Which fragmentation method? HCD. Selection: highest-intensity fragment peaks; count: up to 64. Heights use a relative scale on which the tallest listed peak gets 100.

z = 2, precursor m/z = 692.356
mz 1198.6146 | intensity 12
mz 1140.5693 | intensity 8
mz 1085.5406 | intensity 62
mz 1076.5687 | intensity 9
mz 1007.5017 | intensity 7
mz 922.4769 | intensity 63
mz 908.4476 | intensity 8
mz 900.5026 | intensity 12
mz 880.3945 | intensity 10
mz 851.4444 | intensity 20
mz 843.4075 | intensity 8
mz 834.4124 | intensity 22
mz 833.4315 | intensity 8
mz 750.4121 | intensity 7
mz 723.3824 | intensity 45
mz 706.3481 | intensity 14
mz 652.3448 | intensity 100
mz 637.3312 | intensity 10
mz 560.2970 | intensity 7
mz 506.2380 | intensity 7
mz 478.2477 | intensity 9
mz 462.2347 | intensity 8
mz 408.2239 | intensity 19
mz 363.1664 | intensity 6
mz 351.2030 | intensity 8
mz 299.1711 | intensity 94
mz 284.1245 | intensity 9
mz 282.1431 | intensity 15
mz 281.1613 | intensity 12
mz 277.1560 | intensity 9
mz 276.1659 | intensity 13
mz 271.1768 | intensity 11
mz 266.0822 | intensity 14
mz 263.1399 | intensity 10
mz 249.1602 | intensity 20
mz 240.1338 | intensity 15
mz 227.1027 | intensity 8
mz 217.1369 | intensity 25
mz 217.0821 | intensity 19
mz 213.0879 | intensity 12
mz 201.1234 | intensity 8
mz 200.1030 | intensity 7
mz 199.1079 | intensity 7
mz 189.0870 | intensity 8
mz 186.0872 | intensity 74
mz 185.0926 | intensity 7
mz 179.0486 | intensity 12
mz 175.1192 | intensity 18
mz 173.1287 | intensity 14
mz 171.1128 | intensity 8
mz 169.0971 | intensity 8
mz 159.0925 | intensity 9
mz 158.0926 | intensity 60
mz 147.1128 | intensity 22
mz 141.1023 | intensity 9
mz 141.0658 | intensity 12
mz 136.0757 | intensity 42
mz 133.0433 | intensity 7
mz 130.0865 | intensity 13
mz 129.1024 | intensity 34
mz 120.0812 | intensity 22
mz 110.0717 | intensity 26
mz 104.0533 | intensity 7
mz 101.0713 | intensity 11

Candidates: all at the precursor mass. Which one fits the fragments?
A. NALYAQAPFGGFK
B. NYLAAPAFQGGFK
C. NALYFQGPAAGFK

Selected: A, NALYAQAPFGGFK.

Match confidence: 99%
Labelled peaks: 147.11 = y1, 351.20 = y3, 408.22 = y4, 652.34 = y6, 723.38 = y7, 851.44 = y8, 922.48 = y9, 1085.54 = y10, 1198.61 = y11, 186.09 = b2, 299.17 = b3, 462.23 = b4, 129.10 = y1-H2O, 130.09 = y1-NH3, 277.16 = y2-NH3, 834.41 = y8-NH3, 281.16 = b3-H2O, 282.14 = b3-NH3, 158.09 = a2, 271.18 = a3, 141.10 = int. AP-CO, 169.10 = int. AP, 200.10 = int. AQ, 363.17 = int. YAQ, 506.24 = int. PFGGF, 101.07 = imm Q, 120.08 = imm F, 136.08 = imm Y